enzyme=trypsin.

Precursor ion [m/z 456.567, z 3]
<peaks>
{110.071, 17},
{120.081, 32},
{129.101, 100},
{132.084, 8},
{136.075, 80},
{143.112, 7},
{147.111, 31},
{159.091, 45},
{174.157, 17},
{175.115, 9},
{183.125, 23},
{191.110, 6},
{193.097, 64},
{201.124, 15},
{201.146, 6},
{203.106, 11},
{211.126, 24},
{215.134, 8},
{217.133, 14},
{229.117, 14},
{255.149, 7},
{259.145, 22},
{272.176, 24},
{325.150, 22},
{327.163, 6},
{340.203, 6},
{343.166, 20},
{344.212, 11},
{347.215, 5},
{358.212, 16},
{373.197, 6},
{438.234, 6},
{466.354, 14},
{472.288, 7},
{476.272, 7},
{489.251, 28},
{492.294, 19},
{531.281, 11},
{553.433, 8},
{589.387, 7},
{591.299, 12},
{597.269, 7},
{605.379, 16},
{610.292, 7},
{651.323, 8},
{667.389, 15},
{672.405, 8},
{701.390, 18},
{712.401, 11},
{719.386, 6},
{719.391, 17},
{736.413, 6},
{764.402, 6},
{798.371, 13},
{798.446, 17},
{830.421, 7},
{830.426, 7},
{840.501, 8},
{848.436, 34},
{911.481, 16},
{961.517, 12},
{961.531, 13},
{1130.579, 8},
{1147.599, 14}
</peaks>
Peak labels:
- y1-H2O, 129.10
- imm Y, 136.08
- a2, 193.10
- imm W, 159.09
- y7, 848.44
- y1, 147.11
- y6-H2O, 701.39
- y6, 719.39
- y9, 1147.60
- y5, 591.30
- y8, 961.52
- y9-NH3, 1130.58
- y4, 476.27
- y7-H2O, 830.43
Interpretation: GYWIEKDESLK, firm
Molecular formula: C63H94N14O20
Observed mass: 1366.679 Da